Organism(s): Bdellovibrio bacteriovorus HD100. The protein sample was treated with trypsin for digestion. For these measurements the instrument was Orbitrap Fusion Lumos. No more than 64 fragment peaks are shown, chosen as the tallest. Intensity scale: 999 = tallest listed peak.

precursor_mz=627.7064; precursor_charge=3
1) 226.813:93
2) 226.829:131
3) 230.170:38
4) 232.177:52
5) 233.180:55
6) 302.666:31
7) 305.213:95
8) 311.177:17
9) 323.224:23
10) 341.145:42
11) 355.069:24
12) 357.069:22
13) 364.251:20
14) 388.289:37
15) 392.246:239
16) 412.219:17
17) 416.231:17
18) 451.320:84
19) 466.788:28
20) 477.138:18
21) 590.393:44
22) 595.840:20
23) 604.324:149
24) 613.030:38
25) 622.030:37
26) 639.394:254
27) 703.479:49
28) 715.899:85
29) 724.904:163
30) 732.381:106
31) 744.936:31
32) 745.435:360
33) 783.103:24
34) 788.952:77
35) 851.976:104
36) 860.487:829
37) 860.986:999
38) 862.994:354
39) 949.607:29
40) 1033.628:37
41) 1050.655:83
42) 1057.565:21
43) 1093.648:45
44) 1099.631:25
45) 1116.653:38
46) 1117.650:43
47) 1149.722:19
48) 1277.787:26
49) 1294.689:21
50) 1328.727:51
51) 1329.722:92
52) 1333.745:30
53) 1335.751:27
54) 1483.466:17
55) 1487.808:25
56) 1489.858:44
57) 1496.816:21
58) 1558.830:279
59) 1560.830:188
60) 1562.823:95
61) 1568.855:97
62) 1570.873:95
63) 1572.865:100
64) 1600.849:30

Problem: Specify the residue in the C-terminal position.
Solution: Lysine, symbol K.

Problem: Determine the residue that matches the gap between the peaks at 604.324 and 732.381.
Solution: The gap amounts to 128.057; the matching residue is glutamine (Q) at residue mass 128.059.

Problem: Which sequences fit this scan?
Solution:
1) (+304.21)-SPDQVTQTLRK(+304.21) (0.99)

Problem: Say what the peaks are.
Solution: 745.435 is y10^2, 639.394 is y8^2, 392.246 is b1, 604.324 is b3, 732.381 is b4, 305.213 is intact tag, 715.899 is b10^2, 451.320 is y1, 1050.655 is y6, 703.479 is y3-NH3, 1489.858 is y10, 590.393 is y2-NH3, 341.145 is internal PDQ, 622.030 is parent-NH3^3, 1033.628 is y6-NH3, 949.607 is y5, 1277.787 is y8, 364.251 is a1, 1149.722 is y7